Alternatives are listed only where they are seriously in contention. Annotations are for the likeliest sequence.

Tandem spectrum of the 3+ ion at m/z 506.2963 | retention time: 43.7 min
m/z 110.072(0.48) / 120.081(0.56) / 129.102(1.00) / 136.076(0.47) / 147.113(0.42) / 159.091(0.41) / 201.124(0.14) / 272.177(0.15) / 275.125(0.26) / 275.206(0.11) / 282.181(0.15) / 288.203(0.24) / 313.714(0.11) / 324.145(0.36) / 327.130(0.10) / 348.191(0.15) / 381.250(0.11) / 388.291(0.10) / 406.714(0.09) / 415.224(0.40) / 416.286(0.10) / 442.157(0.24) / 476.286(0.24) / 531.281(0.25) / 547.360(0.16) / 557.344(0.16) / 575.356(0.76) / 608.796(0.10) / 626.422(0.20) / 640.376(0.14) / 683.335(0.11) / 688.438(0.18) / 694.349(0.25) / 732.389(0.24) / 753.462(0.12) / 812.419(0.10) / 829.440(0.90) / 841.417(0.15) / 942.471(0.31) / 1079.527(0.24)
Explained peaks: 147.113 -> y1 | 275.206 -> y2 | 388.291 -> y3 | 732.389 -> y6 | 829.440 -> y7 | 415.224 -> y7++ | 476.286 -> b4 | 575.356 -> b5 | 688.438 -> b6 | 129.102 -> y1-H2O | 812.419 -> y7-NH3 | 406.714 -> y7-NH3++ | 557.344 -> b5-H2O | 547.360 -> a5 | 327.130 -> int. PND | 348.191 -> int. SIF | 442.157 -> int. PNDD | 683.335 -> int. PNDDLK | 120.081 -> imm. F
Sequence: KSIFVLPNDDLKK
Match confidence: confident, 99%
Calculated mass: 1515.8661 Da
Intensity explained: 56%
Cleavages seen: 7 of 12
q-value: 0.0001
Taxon: Mus musculus
Stretches of unproven order: K1-F4, N8-D10

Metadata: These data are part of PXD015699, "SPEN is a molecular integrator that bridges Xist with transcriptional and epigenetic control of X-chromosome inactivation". The sample originates from Mus musculus. Conditions of this sample: material: nuclear extract; extract: GFP-trap immunoprecipitate. Proteins were proteolysed with trypsin. The measurements used Q Exactive HF-X as the mass spectrometer and HCD for fragmentation.